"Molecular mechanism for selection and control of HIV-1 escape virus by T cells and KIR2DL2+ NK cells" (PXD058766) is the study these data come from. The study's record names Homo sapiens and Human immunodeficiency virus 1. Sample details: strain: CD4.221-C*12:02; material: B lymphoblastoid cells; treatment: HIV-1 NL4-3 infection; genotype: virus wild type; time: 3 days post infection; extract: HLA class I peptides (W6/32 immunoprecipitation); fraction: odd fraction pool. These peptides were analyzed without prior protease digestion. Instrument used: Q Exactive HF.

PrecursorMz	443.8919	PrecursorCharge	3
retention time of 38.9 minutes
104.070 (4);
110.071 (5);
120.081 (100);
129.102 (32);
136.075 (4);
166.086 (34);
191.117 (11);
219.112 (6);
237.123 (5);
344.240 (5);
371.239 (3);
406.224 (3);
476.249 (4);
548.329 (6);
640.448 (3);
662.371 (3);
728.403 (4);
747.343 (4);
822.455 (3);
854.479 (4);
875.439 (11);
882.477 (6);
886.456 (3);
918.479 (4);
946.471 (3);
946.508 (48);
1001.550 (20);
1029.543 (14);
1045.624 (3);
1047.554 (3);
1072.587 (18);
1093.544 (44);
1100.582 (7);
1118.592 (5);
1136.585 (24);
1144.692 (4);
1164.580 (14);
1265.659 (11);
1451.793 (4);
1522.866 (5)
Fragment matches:
166.09 → y1
237.12 → y2
219.11 → b2
476.25 → b4
946.51 → b9
1093.54 → b10
1164.58 → b11
1047.55 → y10-CH4SO
1118.59 → y11-CH4SO
1029.54 → b10-CH4SO
1100.58 → b11-CH4SO
191.12 → a2
1136.59 → a11
120.08 → immonium F
Candidate sequences:
* FAKEVRTGGM(ox)AF	90%
Modified residues: oxidation on M10 | Calculated monoisotopic mass: 1328.6547 Da | Error: -0.6 ppm | Matched intensity: 64% | Bond coverage: 5 of 11 | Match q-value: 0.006 | Species: Homo sapiens | Observed mass: 1328.654 Da | Residues the ladder does not order: F1-A2, K3-E4, V5-G9